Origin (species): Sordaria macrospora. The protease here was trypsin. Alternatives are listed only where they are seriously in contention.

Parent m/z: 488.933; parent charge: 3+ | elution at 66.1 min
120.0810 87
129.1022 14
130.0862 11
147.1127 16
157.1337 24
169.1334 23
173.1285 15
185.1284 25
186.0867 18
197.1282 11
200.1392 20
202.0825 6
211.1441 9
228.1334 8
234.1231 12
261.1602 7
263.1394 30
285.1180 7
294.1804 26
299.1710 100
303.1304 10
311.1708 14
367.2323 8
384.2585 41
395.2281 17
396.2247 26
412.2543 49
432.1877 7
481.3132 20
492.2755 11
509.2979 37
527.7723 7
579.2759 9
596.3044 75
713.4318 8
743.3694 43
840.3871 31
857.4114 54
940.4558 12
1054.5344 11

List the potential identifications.
LANLPVNFSNTFK, 99%

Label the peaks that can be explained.
y1 147.11, y2 294.18, y3 395.23, y5 596.30, y6 743.37, y7 857.41, b2 185.13, b3 299.17, b4 412.25, y1-18 129.10, y1-17 130.09, y5-17 579.28, y7-17 840.39, b5-17 492.28, a2 157.13, a4 384.26, internal PV-28 169.13, internal AN 186.09, internal PV 197.13, internal NL-28 200.14, internal SN 202.08, internal LP 211.14, internal NL 228.13, internal SNT-18 285.12, internal SNT 303.13, internal PVN 311.17, internal ANLP 396.22, imm. F 120.08

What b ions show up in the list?
b2, b3 and b4.

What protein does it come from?
Adenylosuccinate lyase (SMACR_05360, A0A8S8ZNG2), residues 290 to 302.

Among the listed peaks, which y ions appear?
y1, y2, y3, y5, y6 and y7.

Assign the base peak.
m/z 299.1710 is identified as b3, representing the first 3 residues (LAN), charge 1+.